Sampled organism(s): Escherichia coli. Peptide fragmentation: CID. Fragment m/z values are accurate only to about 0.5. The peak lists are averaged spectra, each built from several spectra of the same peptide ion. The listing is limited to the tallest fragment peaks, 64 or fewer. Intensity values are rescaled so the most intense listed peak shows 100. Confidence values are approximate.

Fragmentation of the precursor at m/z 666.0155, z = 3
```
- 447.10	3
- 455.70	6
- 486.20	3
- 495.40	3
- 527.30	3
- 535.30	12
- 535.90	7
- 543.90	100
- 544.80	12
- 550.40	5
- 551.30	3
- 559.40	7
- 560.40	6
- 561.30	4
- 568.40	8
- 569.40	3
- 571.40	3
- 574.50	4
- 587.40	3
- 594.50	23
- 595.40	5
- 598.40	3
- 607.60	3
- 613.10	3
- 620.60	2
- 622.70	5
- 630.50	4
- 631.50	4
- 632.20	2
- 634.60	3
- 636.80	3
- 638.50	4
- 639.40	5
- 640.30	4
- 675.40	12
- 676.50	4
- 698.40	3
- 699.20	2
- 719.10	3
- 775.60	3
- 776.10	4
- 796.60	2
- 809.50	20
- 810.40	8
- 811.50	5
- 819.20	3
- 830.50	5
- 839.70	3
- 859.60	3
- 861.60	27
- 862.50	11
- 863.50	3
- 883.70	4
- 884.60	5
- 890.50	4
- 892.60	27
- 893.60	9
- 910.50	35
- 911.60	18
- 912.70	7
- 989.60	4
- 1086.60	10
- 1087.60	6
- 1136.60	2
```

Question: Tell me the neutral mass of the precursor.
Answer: Applying (m/z − 1.00728) × 3 yields 1995.025 Da.

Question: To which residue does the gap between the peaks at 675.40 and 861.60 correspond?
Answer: The spacing of 186.20 matches tryptophan (W), whose residue mass is 186.08.

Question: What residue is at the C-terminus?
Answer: It is lysine (K).

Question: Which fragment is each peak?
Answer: y6 (675.40), y7 +W (861.60), y9 +PQ (1086.60), y9++ (543.90), y10++ +T (594.50), y16++ (892.60), b6 (639.40), b8 +GI (809.50), b9 +T (910.50), b5 or b11++ (568.40), y6 13C (676.50), b8 13C (810.40), y7 13C (862.50), b9 13C (911.60), y9 13C (1087.60)

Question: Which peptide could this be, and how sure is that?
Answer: LVM[Oxidation]AHAGITPQWDLQTAK, secure